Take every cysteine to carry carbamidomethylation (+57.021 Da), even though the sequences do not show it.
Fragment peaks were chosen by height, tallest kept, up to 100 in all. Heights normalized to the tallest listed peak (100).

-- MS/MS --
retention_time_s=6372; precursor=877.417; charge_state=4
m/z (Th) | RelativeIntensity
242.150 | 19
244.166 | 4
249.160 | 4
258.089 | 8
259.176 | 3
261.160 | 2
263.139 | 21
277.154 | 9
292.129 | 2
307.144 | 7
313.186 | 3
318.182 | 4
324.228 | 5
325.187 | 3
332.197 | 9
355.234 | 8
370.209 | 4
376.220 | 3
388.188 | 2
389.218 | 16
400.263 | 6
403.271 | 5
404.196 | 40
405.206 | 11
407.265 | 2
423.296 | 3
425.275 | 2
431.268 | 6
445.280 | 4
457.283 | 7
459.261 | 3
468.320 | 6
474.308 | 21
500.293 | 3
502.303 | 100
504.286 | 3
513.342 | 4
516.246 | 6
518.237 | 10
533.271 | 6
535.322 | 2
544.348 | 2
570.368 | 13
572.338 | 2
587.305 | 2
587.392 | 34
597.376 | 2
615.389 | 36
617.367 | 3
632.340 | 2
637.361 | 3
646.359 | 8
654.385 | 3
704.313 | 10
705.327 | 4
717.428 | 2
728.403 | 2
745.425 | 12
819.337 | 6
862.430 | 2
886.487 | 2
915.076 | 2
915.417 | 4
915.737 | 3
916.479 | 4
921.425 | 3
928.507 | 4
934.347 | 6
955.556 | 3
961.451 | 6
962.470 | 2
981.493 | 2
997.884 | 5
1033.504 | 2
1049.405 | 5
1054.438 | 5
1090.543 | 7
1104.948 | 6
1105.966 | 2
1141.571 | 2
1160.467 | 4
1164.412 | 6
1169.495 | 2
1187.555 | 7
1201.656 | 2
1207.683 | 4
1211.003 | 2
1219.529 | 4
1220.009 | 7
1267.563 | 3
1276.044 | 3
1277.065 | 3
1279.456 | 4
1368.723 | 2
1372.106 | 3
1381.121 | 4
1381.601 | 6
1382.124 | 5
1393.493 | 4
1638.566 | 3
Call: GALQYLVPILTQTLTKQDENDDDDDWNPCK via the M+1 peak (confidence 90%)
Formula: C151H233N39O55S; Share of listed intensity explained: 30%; Backbone bonds with an ion: 19 of 29; Residues the ladder does not order: G1-L3, P8-I9, T11-Q12, T15-E19, C29-K30
Peaks accounted for: 242.150: b3; 307.144: y2; 313.186: internal ALQ; 324.228: internal PIL; 370.209: b4; 376.220: internal YLV; 404.196: y3; 423.296: internal LVPI; 425.275: internal PILT; 516.246: b5-NH3; 518.237: y4; 533.271: b5; 646.359: b6; 654.385: internal PILTQT; 704.313: y5; 717.428: a7; 728.403: b7-NH3; 745.425: b7; 819.337: y6; 955.556: b9; 997.884: y16 2+; 1049.405: y8; 1054.438: y17 2+; 1104.948: y18 2+; 1160.467: y19-NH3 2+; 1164.412: y9; 1211.003: y20-NH3 2+; 1219.529: y20 2+; 1276.044: y21 2+; 1279.456: y10; 1372.106: y23-H2O 2+; 1381.121: y23 2+; 1393.493: y11

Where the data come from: Sample species: Homo sapiens. The proteins had been digested by trypsin. The method of fragmentation was HCD.